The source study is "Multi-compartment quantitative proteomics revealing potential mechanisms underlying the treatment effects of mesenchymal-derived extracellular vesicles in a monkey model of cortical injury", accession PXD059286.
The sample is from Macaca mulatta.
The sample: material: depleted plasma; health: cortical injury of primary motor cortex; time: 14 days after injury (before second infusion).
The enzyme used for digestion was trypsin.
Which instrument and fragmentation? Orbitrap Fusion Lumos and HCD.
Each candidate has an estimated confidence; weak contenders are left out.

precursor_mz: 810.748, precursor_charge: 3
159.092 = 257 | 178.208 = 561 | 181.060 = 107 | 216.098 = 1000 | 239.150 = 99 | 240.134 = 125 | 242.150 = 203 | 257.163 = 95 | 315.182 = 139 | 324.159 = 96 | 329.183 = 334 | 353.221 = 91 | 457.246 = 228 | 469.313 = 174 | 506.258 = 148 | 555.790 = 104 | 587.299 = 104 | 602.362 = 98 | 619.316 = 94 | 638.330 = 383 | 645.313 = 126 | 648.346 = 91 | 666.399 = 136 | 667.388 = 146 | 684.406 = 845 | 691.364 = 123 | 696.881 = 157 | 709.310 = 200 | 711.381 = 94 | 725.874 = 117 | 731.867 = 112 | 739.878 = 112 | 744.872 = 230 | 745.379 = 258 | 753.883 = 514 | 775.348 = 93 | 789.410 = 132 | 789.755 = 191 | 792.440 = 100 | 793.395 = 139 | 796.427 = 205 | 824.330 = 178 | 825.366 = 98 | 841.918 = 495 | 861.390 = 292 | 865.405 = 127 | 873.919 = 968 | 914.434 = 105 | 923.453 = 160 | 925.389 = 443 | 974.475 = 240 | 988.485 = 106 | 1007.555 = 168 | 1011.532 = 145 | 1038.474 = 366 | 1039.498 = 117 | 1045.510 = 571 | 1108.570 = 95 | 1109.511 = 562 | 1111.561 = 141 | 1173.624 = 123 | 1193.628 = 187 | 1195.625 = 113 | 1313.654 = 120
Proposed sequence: SQLQKVPPEWKALTDM(+15.99)QQMR [50%]; else SQLQKVPPEWKALTDMQQM(+15.99)R [45%]
These differ only in where the modification sits.
Ion assignments (top candidate): 709.31 = y5, 824.33 = y6, 925.39 = y7, 1038.47 = y8, 1109.51 = y9, 619.32 = y10^2, 873.92 = y14^2, 923.45 = y15^2, 216.10 = b2, 329.18 = b3, 457.25 = b4, 684.41 = b6, 1007.56 = b9, 1193.63 = b10, 696.88 = b12^2, 645.31 = y5-CH4SO, 861.39 = y7-CH4SO, 974.48 = y8-CH4SO, 1045.51 = y9-CH4SO, 841.92 = y14-CH4SO^2, 865.41 = y14-NH3^2, 666.40 = b6-H2O, 667.39 = b6-NH3, 242.15 = int(QL), 257.16 = int(QK), 315.18 = int(WK), 324.16 = int(PPE), 469.31 = int(LQKV), 638.33 = int(PPEWK), 159.09 = W immonium